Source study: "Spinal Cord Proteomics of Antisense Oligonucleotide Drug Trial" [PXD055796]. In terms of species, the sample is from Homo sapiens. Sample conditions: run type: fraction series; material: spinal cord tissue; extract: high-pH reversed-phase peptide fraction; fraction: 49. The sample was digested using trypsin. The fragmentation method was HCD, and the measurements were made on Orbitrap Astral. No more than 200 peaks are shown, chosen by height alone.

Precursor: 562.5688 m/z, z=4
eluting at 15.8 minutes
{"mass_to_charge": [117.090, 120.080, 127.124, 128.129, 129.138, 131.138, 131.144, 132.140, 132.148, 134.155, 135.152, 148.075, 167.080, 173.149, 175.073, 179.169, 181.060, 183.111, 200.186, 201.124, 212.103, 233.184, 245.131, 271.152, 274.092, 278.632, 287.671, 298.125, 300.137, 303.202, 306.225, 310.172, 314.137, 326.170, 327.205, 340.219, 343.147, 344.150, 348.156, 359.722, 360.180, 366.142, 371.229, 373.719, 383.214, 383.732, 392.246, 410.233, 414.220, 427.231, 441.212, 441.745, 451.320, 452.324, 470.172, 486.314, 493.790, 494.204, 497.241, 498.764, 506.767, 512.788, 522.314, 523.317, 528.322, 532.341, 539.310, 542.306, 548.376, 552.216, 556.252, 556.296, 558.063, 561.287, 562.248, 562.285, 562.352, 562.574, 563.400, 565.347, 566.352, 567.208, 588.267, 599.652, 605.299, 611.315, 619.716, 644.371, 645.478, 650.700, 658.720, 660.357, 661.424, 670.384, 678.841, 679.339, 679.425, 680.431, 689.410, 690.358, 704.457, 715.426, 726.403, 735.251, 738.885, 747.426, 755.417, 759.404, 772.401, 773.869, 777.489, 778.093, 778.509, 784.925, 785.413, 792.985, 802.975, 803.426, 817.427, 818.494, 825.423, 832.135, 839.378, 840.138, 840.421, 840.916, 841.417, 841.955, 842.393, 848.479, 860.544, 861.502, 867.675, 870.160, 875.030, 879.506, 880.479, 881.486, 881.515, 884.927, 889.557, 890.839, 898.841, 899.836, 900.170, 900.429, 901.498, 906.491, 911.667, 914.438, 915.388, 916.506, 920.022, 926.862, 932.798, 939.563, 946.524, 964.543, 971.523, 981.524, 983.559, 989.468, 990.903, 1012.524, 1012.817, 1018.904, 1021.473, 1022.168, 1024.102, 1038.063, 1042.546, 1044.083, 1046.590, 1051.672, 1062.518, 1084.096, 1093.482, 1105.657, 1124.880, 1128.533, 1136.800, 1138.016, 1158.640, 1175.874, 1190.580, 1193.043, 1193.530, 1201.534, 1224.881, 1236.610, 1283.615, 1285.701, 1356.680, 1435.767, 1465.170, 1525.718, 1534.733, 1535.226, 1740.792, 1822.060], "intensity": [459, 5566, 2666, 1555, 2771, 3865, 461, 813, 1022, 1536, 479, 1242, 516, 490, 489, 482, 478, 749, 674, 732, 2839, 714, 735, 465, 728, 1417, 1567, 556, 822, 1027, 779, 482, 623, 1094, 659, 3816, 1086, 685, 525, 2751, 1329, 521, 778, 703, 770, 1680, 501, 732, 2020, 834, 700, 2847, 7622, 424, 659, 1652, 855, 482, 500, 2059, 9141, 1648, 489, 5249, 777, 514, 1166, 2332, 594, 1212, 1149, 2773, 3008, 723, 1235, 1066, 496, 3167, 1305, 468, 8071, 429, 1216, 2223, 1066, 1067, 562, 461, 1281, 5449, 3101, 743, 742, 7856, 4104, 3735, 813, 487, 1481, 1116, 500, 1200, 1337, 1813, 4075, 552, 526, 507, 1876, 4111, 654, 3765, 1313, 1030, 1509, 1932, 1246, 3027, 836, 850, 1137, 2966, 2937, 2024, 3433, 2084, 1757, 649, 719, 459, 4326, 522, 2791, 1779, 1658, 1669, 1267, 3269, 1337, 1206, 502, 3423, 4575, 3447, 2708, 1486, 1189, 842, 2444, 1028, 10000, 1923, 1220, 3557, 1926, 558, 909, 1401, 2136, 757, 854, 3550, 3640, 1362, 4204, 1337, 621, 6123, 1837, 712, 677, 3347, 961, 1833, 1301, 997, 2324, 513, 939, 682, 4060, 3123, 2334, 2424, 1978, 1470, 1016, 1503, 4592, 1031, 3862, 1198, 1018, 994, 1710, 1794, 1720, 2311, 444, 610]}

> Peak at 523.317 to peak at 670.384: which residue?
Peak-to-peak difference 147.067; matches phenylalanine (F), residue mass 147.068.

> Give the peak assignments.
mz,ion
451.320,y(1) +K(tmtpro)
566.352,y(2) +D
679.425,y(3) +L
340.219,y(3)++
778.509,y(4) +V
523.317,b(2) +(tmtpro)-AF
670.384,b(3) +F
881.486,b(5) +PN
1012.524,b(6) +M
1356.680,b(9) +VNM
661.424,y(3)-H2O
558.063,p-H2O++++
120.080,F immonium
127.124,reporter
128.129,reporter
129.138,reporter
131.138,reporter
131.144,reporter
132.140,reporter
132.148,reporter
134.155,reporter
135.152,reporter
452.324,y(1) 13C
680.431,y(3) 13C

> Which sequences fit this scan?
(tmtpro)-AFFPNMVNMIVLDK(tmtpro)
How sure: 0.99

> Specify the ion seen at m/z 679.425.
Ion y(3) is the peak at m/z 679.425: the last 3 residues (LDK), charge 1+.

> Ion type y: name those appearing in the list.
y1, y2, y3 and y4.

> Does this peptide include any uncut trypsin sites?
No missed cleavages.

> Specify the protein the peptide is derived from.
Protein-arginine deiminase type-2 (PADI2, Q9Y2J8), residues 583 to 596.